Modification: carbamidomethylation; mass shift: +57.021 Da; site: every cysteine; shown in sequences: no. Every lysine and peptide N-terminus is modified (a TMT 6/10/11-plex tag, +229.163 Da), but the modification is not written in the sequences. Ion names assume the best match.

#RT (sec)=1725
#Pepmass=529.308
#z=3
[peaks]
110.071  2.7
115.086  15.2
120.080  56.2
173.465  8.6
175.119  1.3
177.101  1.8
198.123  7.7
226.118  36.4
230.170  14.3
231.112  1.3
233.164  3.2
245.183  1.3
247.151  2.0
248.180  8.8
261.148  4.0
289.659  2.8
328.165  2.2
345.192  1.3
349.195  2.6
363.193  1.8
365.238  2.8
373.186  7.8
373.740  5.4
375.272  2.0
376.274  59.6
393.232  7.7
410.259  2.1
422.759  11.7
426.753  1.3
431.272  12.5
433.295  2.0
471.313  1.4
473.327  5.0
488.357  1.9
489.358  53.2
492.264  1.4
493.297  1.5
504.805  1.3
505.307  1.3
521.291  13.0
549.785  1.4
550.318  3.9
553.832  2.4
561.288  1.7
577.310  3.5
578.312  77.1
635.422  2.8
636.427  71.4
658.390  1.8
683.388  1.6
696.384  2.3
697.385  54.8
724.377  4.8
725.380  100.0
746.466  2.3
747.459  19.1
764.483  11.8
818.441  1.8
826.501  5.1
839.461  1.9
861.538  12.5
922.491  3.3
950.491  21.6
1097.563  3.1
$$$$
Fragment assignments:
120.080,imm F
198.123,internal PQ-CO
226.118,internal PQ
230.170,whole tag
245.183,y2²⁺
365.238,a1
373.186,internal FPQ
376.274,y1
393.232,b1
422.759,y5-NH3²⁺
431.272,y5²⁺
489.358,y2
493.297,a2
504.805,y6²⁺
505.307,y6²⁺ iso1
521.291,b2
550.318,a3
561.288,b3-NH3
578.312,b3
636.427,y3
697.385,a4
725.380,b4
747.459,y4-NH3
764.483,y4
861.538,y5
922.491,a6
950.491,b6
1097.563,b7
Best candidate: YQGFPQFIK (secure, 99%)
Modifications: only the fixed ones; Elemental formula: C72[13C]8H118N14[15N]2O17; Monoisotopic mass: 1584.9070 Da; Share of listed intensity explained: 85%; Bonds covered: 8 of 8; From protein: Saccharopine dehydrogenase [NADP(+), L-glutamate-forming] (CTHT_0065790, G0SGC1); Neutral mass: 1584.902 Da; Stretches of unproven order: none

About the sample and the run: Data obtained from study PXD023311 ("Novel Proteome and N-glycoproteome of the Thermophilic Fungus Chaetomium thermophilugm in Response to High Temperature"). Origin (species): Thermochaetoides thermophila. Conditions of this sample: strain: CGMCC 3.17990; material: mycelium; medium: CCM medium; time: 3 days growth; temperature: 30, 50 and 55 °C mixed in one TMT set; fraction: 11. The proteins were cleaved with trypsin. Fragmentation was carried out by HCD, with Q Exactive Plus as the instrument.